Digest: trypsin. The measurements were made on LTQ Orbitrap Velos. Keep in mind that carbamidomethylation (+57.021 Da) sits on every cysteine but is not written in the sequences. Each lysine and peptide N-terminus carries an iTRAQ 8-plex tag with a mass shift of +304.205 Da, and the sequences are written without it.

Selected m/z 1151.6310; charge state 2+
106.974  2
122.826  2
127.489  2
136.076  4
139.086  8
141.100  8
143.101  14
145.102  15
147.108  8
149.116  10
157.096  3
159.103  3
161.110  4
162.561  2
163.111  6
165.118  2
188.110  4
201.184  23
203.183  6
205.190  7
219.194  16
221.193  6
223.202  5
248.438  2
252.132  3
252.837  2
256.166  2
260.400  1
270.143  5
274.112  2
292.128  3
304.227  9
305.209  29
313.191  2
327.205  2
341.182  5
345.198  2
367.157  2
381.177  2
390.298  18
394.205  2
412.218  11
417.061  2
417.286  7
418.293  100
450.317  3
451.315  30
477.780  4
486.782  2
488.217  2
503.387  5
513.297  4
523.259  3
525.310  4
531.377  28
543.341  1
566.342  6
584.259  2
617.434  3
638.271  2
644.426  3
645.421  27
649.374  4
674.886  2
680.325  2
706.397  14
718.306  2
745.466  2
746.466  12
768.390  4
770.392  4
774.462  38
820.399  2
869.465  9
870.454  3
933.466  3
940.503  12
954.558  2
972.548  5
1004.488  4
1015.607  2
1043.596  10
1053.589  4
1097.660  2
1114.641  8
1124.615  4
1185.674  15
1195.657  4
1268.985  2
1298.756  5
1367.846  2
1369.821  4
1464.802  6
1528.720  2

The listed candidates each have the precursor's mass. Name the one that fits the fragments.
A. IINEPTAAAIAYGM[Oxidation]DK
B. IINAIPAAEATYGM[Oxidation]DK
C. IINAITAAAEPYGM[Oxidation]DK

Option A. b and y ions with a match: 14 for A, 8 for B and 8 for C.

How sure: 99%
Assigned peaks:
| m/z | ion |
|---|---|
| 418.293 | b1+ |
| 774.462 | b4+ |
| 451.315 | y1+ |
| 305.209 | cleaved tag |
| 531.377 | b2+ |
| 645.421 | b3+ |
| 390.298 | a1+ |
| 1185.674 | b9+ |
| 706.397 | y4-CH4SO+ |
| 746.466 | a4+ |
| 940.503 | y6-CH4SO+ |
| 412.218 | internal-PTAAA |
| 1043.596 | b7+ |
| 869.465 | y5-CH4SO+ |
| 1114.641 | b8+ |
| 566.342 | y2+ |
| 1298.756 | b10+ |
| 341.182 | internal-PTAA |
| 270.143 | internal-PTA |
| 503.387 | a2+ |
| 972.548 | b6+ |
| 1195.657 | y9-CH4SO+ |
| 649.374 | y3-CH4SO+ |
| 1053.589 | y7-CH4SO+ |
| 136.076 | Y immonium |
| 770.392 | y4+ |
| 1004.488 | y6+ |
| 1124.615 | y8-CH4SO+ |
| 933.466 | y5+ |
| 252.132 | internal-PTA-H2O |
| 617.434 | a3+ |
| 292.128 | internal-AYG |
| 954.558 | b6-H2O+ |
| 1015.607 | a7+ |
| 256.166 | internal-AAI |